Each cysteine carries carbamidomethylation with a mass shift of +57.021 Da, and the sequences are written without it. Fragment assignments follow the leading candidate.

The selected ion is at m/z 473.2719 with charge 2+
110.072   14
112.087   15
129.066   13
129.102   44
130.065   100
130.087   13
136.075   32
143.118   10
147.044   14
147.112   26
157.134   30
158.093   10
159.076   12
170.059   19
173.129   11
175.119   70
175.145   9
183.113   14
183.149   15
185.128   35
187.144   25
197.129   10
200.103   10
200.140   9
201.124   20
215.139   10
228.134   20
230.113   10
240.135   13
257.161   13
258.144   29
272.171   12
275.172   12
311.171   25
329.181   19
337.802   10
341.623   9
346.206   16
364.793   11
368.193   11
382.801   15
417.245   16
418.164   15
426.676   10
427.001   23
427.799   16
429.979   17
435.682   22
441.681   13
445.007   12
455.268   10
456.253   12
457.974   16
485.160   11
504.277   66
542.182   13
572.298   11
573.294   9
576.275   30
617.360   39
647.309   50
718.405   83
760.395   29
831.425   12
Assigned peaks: y1 (147.112), y2 (275.172), y3 (346.206), y4 (417.245), y5 (504.277), y6 (617.360), y7 (718.405), b2 (129.066), b3 (228.134), b4 (329.181), y1-18 (129.102), y1-17 (130.087), y2-18 (257.161), y2-17 (258.144), b4-18 (311.171), a3 (200.140), int(SAA) (230.113)
Rank 1: AGVTLSAAQK - 99%
Theoretical neutral mass: 944.5291 Da | Precursor mass error: +0.2 ppm | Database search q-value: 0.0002 | Precursor neutral mass: 944.529 Da | Stretches of unproven order: A1-G2

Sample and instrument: The protease here was trypsin. Peptides were fragmented with HCD and the spectra were recorded on Q Exactive.